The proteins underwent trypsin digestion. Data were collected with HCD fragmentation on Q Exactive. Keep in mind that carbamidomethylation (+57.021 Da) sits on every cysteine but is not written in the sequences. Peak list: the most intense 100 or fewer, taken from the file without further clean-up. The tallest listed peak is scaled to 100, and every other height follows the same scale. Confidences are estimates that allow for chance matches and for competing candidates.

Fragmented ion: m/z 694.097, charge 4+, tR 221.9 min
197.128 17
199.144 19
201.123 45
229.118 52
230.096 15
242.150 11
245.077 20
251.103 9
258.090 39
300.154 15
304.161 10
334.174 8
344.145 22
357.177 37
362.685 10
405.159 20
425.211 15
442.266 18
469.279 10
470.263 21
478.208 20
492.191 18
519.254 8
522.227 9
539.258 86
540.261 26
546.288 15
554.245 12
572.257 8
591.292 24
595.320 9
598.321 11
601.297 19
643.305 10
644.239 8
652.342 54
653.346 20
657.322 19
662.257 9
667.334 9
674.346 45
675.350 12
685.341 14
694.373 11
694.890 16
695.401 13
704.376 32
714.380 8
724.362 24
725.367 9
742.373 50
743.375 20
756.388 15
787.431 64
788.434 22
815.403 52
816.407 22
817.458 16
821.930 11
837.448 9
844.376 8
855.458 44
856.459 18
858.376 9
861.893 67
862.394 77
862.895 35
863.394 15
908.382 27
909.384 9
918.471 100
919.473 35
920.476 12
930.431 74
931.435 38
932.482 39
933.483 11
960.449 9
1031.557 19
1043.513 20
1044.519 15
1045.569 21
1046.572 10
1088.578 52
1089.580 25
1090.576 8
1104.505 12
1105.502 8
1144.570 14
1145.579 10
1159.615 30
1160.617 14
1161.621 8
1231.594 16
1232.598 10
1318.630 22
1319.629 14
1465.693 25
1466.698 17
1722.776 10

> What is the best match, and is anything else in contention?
{"VVAGAAESGIPVPCFSSTLDYINSYR": "99%"}

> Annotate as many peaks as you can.
425.211 y3, 539.258 y4, 652.342 y5, 815.403 y6, 930.431 y7, 1043.513 y8, 1144.570 y9, 1231.594 y10, 1318.630 y11, 1465.693 y12, 1722.776 y14, 861.893 y14^2, 199.144 b2, 469.279 b6, 598.321 b7, 742.373 b9, 855.458 b10, 522.227 y4-NH3, 667.334 b8-H2O, 724.362 b9-H2O, 837.448 b10-H2O, 714.380 a9, 405.159 int(PCF), 492.191 int(PCFS), 540.261 y4+i, 653.346 y5+i, 725.367 b9-H2O+i, 743.375 b9+i, 816.407 y6+i, 856.459 b10+i, 862.394 y14^2+i, 862.895 y14^2+2i, 863.394 y14^2+3i, 931.435 y7+i, 1044.519 y8+i, 1145.579 y9+i, 1232.598 y10+i, 1319.629 y11+i, 1466.698 y12+i

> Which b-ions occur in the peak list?
b2, b6, b7, b9 and b10.

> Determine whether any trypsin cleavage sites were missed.
The peptide contains none.

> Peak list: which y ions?
y3, y4, y5, y6, y7, y8, y9, y10, y11, y12 and y14.